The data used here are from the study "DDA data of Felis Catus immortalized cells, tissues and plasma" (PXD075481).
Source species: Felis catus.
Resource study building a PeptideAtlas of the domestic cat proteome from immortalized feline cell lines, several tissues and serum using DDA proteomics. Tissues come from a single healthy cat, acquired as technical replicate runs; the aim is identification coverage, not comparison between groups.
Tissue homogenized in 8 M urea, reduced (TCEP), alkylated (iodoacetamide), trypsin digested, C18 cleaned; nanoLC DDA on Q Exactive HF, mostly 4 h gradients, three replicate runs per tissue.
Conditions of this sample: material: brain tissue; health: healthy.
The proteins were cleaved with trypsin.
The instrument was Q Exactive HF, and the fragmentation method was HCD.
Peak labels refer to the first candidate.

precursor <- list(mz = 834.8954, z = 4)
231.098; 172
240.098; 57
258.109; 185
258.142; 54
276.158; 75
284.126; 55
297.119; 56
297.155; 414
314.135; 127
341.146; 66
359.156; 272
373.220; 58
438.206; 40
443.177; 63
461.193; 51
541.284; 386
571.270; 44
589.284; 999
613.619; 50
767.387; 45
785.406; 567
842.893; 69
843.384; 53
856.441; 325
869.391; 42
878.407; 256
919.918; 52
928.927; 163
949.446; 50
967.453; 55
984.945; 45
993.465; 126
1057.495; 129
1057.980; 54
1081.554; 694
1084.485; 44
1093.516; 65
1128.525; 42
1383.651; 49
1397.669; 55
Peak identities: 231.10 is int. ET; 240.10 is b3-H2O; 258.11 is b3; 258.14 is y2-H2O; 276.16 is y2; 284.13 is int. PDA; 297.16 is int. APQ; 314.14 is int. PSE; 341.15 is b4-H2O; 359.16 is b4; 438.21 is b5-H2O; 443.18 is int. PSEE; 541.28 is y10^2; 571.27 is y5-H2O; 589.28 is y5; 767.39 is y7-H2O; 785.41 is y7; 842.89 is b17^2; 856.44 is y8; 869.39 is b18-H2O^2; 878.41 is b18^2; 919.92 is b19-H2O^2; 928.93 is b19^2; 984.95 is b20-NH3^2; 993.47 is b20^2; 1057.50 is b10; 1081.55 is y10; 1084.49 is b22-NH3^2; 1128.53 is b23^2; 1383.65 is b14-H2O; 1397.67 is y27^2
Assignment: AGETPSEEKKGEGTPDAATEQAAPQAPVPSEEK
Chance of being right: 90%
Modifications: none
Monoisotopic mass: 3335.5641 Da
Cleavages seen: 13 of 32
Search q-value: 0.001
From protein: Neuromodulin (GAP43, Q6S9D9)
Protein positions: 105-137
Residues whose order the peaks leave open: A1-E3, P5-S6, E7-K10, G11-A17, Q21-A23, P24-Q25, P27-V28, P29-E31, E32-K33